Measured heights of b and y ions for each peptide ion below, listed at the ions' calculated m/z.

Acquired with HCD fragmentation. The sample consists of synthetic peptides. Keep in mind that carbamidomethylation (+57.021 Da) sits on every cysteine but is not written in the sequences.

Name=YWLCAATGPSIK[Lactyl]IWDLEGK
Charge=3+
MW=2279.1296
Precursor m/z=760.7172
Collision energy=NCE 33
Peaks
> 147.1128 6 = y(1)
> 204.1343 42 = y(2)
> 333.1768 24 = y(3)
> 350.1499 49 = b(2)
> 430.7292 2 = y(7)++
> 446.2609 34 = y(4)
> 463.2340 9 = b(3)
> 530.7873 4 = y(8)++
> 561.2878 40 = y(5)
> 679.3718 6 = y(11)++
> 707.8824 1 = y(12)++
> 747.3672 100 = y(6)
> 860.4512 71 = y(7)
> 923.4080 9 = b(8)
> 1060.5674 51 = y(8)
> 1173.6514 12 = y(9)
> 1260.6835 8 = y(10)
> 1357.7362 6 = y(11)
> 1414.7577 5 = y(12)
> 1515.8053 2 = y(13)

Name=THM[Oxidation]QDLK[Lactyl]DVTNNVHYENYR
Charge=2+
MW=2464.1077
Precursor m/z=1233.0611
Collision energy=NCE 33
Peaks
> 175.1190 34 = y(1)
> 239.1139 100 = b(2)
> 386.1493 14 = b(3)
> 452.2252 48 = y(3)
> 581.2678 43 = y(4)
> 629.2348 22 = b(5)
> 744.3311 53 = y(5)
> 881.3900 82 = y(6)
> 942.4349 15 = b(7)
> 980.4584 21 = y(7)
> 1094.5013 26 = y(8)
> 1208.5443 24 = y(9)
> 1309.5920 47 = y(10)
> 1408.6604 31 = y(11)
> 1523.6874 39 = y(12)
> 1723.8035 12 = y(13)
> 1836.8875 18 = y(14)

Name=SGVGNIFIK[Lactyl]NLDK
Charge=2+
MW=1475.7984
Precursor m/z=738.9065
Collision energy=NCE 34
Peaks
> 145.0608 6 = b(2)
> 147.1128 13 = y(1)
> 244.1292 13 = b(3)
> 262.1397 14 = y(2)
> 301.1506 7 = b(4)
> 375.2238 9 = y(3)
> 415.1936 12 = b(5)
> 489.2667 33 = y(4)
> 528.2776 13 = b(6)
> 675.3461 2 = b(7)
> 689.3828 53 = y(5)
> 788.4301 1 = b(8)
> 802.4669 38 = y(6)
> 949.5353 100 = y(7)
> 1062.6194 20 = y(8)
> 1176.6624 10 = y(9)
> 1233.6837 28 = y(10)

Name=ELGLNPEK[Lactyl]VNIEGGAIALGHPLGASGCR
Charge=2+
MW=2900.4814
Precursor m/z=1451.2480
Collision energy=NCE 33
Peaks
> 175.1190 86 = y(1)
> 300.1554 89 = b(3)
> 527.2824 92 = b(5)
> 1011.4789 100 = y(10)
> 1052.5623 81 = b(9)
> 1436.7427 92 = y(15)

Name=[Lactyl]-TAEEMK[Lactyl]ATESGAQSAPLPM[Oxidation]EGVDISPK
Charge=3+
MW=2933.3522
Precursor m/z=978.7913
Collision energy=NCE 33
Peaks
> 147.1128 30 = y(1)
> 244.1656 40 = y(2)
> 245.1132 18 = b(2)
> 331.1976 27 = y(3)
> 374.1558 50 = b(3)
> 444.2816 14 = y(4)
> 503.1984 100 = b(4)
> 544.7682 62 = y(10)++
> 568.2448 10 = b(9)++
> 634.2389 42 = b(5)
> 649.8367 11 = y(12)++
> 834.3550 19 = b(6)
> 844.4411 23 = y(8)
> 905.3921 16 = b(7)
> 1088.5293 59 = y(10)
> 1298.6660 68 = y(12)

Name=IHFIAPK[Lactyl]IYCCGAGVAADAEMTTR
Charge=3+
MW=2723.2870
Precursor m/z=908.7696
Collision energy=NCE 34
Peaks
> 175.1190 31 = y(1)
> 251.1503 38 = b(2)
> 276.1666 8 = y(2)
> 377.2143 11 = y(3)
> 398.2187 38 = b(3)
> 440.2580 10 = b(7)++
> 496.8000 3 = b(8)++
> 508.2548 17 = y(4)
> 511.3027 13 = b(4)
> 582.3398 48 = b(5)
> 637.2974 7 = y(5)
> 708.3345 43 = y(6)
> 823.3615 22 = y(7)
> 879.5087 23 = b(7)
> 880.4366 7 = b(15)++
> 894.3986 45 = y(8)
> 965.4357 100 = y(9)
> 992.5928 28 = b(8)
> 1023.4581 56 = y(18)++
> 1064.5040 17 = y(10)
> 1121.5255 52 = y(11)
> 1155.6561 9 = b(9)
> 1192.5626 8 = y(12)
> 1249.5841 23 = y(13)

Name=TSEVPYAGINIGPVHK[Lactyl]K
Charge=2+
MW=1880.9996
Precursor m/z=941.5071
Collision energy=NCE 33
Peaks
> 147.1128 43 = y(1)
> 189.0870 29 = b(2)
> 318.1296 100 = b(3)
> 347.2289 27 = y(2)
> 417.1980 25 = b(4)
> 484.2878 33 = y(3)
> 680.4090 17 = y(5)
> 733.4117 15 = y(13)++
> 737.4304 67 = y(6)
> 850.5145 11 = y(7)
> 964.5574 35 = y(8)
> 1134.6630 39 = y(10)
> 1205.7001 22 = y(11)
> 1368.7634 10 = y(12)
> 1465.8162 53 = y(13)

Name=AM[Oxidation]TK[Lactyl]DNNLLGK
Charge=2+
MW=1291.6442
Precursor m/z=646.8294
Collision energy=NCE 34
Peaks
> 147.1128 18 = y(1)
> 204.1343 100 = y(2)
> 219.0798 41 = b(2)
> 317.2183 48 = y(3)
> 320.1275 12 = b(3)
> 430.3024 12 = y(4)
> 432.1818 2 = b(7)++
> 487.2693 7 = y(8)++
> 520.2435 2 = b(4)
> 537.7931 7 = y(9)++
> 544.3453 9 = y(5)
> 611.3108 3 = y(10)++
> 635.2705 2 = b(5)
> 658.3882 24 = y(6)
> 749.3134 1 = b(6)
> 773.4152 61 = y(7)
> 863.3564 5 = b(7)
> 973.5313 39 = y(8)
> 976.4404 5 = b(8)
> 1074.5790 86 = y(9)

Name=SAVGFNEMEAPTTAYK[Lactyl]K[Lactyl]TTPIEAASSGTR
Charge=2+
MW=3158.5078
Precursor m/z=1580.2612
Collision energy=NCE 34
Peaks
> 420.2201 16 = y(4)
> 507.2521 22 = y(5)
> 578.2892 15 = y(6)
> 649.3264 35 = y(7)
> 705.3203 8 = b(7)
> 778.3690 18 = y(8)
> 988.5058 100 = y(10)
> 1089.5535 36 = y(11)
> 1190.6012 36 = y(12)
> 1390.7173 40 = y(13)
> 1590.8334 20 = y(14)
> 1753.8967 12 = y(15)

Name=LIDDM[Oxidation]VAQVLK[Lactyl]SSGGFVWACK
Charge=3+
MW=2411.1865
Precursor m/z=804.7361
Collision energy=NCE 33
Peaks
> 147.1128 90 = y(1)
> 227.1754 32 = b(2)
> 378.1806 21 = y(3)
> 457.2293 19 = b(4)
> 703.3331 49 = b(6)
> 774.3702 45 = b(7)
> 819.9191 24 = y(14)++
> 867.4182 20 = y(7)
> 902.4288 90 = b(8)
> 924.4396 44 = y(8)
> 1001.4972 100 = b(9)
> 1114.5813 60 = b(10)

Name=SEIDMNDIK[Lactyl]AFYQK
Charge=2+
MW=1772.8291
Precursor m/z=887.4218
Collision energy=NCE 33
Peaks
> 147.1128 14 = y(1)
> 217.0819 100 = b(2)
> 275.1714 16 = y(2)
> 330.1660 10 = b(3)
> 438.2347 38 = y(3)
> 445.1929 20 = b(4)
> 576.2334 2 = b(5)
> 585.3031 35 = y(4)
> 656.3402 41 = y(5)
> 665.3290 2 = y(10)++
> 805.3033 3 = b(7)
> 856.4564 44 = y(6)
> 969.5404 20 = y(7)
> 1084.5674 16 = y(8)
> 1198.6102 22 = y(9)
> 1329.6508 13 = y(10)
> 1444.6777 21 = y(11)
> 1557.7617 4 = y(12)